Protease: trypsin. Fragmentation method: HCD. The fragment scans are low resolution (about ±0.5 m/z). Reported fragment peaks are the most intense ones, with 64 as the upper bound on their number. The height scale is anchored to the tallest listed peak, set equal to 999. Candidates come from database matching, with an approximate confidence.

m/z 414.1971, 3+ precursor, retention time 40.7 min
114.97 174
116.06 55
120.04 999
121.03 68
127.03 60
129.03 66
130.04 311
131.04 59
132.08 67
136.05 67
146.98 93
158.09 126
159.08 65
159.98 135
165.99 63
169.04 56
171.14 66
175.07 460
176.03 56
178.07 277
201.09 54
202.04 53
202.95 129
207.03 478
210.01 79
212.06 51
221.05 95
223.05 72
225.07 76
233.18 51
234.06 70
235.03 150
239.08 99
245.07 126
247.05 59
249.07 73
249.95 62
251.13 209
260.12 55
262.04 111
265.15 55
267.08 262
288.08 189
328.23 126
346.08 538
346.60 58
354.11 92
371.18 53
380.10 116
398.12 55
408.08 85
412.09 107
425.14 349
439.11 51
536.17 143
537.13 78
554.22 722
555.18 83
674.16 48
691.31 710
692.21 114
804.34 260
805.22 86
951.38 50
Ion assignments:
y1: 175.07
y3: 425.14
y4: 554.22
y5: 691.31
y5++: 346.08
y6: 804.34
y7: 951.38
b2: 202.95
y1-NH3: 158.09
y2-NH3: 245.07
y4-H2O: 536.17
y2 or a3: 262.04
imm F: 120.04
imm Y: 136.05
y5 13C: 692.21
y6 13C: 805.22
Best hit: MASFLHEYSR
Probability: 0.99
Also possible: none
Elemental formula: C55H81N15O16S | Monoisotopic mass: 1239.5706 Da | Matched intensity: 50% | Measured neutral mass: 1239.569 Da | Specificity: one end was not made by the enzyme